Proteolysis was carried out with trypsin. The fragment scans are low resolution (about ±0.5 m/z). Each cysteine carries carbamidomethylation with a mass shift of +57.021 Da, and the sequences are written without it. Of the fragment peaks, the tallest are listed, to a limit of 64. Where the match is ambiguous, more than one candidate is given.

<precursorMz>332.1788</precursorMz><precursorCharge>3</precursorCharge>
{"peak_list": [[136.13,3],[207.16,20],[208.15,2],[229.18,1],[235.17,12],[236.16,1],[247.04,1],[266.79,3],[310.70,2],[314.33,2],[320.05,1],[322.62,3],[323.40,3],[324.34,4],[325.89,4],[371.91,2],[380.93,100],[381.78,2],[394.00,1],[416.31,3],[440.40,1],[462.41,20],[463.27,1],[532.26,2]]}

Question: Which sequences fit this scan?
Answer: AYLDADKAK - 99%

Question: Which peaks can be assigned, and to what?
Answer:
136.13	imm Y
207.16	a(2)
235.17	b(2)
266.79	y(5)++
324.34	y(6)++
371.91	y(7)-H2O++
380.93	y(7)++
462.41	y(8)++